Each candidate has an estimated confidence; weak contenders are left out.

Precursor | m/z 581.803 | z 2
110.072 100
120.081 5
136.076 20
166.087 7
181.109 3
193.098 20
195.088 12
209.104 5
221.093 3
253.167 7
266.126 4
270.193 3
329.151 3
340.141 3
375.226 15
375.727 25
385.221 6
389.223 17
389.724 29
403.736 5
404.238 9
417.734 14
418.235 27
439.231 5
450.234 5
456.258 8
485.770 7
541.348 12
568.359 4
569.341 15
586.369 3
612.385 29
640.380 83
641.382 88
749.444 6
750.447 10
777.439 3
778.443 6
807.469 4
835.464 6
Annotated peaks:
- imm H, 110.072
- imm F, 120.081
- imm Y, 136.076
- y1+, 166.087
- int AH-CO, 181.109
- int GY-CO, 193.098
- int HG, 195.088
- int AH, 209.104
- int GY, 221.093
- b2-NH3+, 253.167
- int AHG, 266.126
- b2+, 270.193
- y2+, 329.151
- b3+, 385.221
- b7++, 389.223
- b8++, 417.734
- b4-NH3+, 439.231
- b4+, 456.258
- a5+, 541.348
- b5+, 569.341
- a6+, 612.385
- b6+, 640.380
- a7+, 749.444
- b7+, 777.439
Candidates: {"IRDAIAHGYF": "confident, 99%"}
Mods: none
Explained intensity: 61%
Order taken from the database: I1-R2

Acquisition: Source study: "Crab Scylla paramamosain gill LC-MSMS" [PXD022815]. The sample originates from Scylla paramamosain. Protein digestion was performed with trypsin. Recorded with HCD fragmentation (instrument: Orbitrap Fusion Lumos).